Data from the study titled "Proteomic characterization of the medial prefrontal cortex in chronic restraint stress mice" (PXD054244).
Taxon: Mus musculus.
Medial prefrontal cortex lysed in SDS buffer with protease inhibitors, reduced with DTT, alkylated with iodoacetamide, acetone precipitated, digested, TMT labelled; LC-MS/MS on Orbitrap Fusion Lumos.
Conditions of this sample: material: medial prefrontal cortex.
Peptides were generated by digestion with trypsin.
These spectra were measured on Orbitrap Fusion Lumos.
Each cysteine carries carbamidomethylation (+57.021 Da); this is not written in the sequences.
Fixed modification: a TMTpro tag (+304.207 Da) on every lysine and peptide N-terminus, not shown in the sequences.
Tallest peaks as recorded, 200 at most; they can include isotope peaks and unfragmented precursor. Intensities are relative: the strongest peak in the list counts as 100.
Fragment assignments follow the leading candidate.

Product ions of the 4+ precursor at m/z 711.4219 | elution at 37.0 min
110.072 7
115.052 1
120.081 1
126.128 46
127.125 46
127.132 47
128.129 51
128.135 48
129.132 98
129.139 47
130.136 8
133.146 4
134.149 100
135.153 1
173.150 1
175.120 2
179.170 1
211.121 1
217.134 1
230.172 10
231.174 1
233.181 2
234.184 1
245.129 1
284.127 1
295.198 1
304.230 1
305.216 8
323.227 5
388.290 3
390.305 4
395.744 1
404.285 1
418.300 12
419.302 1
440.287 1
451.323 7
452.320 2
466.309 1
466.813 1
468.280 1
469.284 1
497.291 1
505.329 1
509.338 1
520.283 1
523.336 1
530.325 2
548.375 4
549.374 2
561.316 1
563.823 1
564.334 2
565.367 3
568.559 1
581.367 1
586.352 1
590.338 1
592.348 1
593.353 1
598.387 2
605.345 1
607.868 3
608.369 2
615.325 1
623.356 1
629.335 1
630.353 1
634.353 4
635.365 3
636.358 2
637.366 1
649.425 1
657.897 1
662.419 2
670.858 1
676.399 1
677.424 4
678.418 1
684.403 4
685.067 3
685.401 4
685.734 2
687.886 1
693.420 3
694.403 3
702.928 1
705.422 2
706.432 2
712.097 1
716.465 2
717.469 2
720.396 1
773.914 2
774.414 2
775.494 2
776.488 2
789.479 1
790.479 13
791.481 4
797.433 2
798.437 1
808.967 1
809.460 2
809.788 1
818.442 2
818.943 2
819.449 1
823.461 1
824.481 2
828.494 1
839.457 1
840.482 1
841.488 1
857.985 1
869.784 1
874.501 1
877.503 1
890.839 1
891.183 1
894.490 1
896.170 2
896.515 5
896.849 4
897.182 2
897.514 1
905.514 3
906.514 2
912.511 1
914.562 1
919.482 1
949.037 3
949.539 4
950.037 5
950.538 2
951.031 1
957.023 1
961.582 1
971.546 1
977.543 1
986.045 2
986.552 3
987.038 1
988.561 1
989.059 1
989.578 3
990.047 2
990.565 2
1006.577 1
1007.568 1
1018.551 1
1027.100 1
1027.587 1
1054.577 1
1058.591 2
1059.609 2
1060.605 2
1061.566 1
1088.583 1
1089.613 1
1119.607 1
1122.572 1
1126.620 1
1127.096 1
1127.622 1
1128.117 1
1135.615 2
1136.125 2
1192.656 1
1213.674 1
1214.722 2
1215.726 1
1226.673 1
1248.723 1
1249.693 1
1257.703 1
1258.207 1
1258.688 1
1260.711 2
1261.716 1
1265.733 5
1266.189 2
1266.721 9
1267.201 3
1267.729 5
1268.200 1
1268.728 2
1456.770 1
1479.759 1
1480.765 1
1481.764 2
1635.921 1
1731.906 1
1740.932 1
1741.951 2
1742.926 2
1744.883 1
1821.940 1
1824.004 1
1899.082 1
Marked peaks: 451.323 -> y1, 565.367 -> y2, 693.420 -> y3, 790.479 -> y4, 395.744 -> y4(2+), 905.514 -> y5, 418.300 -> b1, 662.419 -> b3, 466.309 -> b5(2+), 1214.722 -> b8, 607.868 -> b8(2+), 1027.100 -> b12(2+), 685.067 -> b12(3+), 676.399 -> y3-17, 390.305 -> a1, 284.127 -> int PAD, 839.457 -> int DQYK, 120.081 -> F immonium, 305.216 -> intact tag, 126.128 -> reporter ion, 127.125 -> reporter ion, 127.132 -> reporter ion, 128.129 -> reporter ion, 128.135 -> reporter ion, 129.132 -> reporter ion, 129.139 -> reporter ion, 130.136 -> reporter ion, 133.146 -> reporter ion, 134.149 -> reporter ion, 135.153 -> reporter ion, 419.302 -> b1 isotope, 466.813 -> b5(2+) isotope, 608.369 -> b8(2+) isotope, 685.401 -> b12(3+) isotope, 685.734 -> b12(3+) 2nd isotope, 791.481 -> y4 isotope, 906.514 -> y5 isotope, 1215.726 -> b8 isotope
Best hit: IPFIRPADQYKDPQNK
How sure: high
Formula: C112[13C]21H211N27[15N]6O34 | Calculated mass: 2841.6323 Da | Error: +9.2 ppm | Matched intensity: 69% | Bonds covered: 9 of 15 | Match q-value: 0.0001 | Protein match: Unconventional myosin-VI (Myo6, Q64331) | Location: 1150-1165 | Taxon: Mus musculus | Measured neutral mass: 2841.658 Da | Residues the ladder does not order: P2-F3, I4-R5, P6-D8, Q9-K11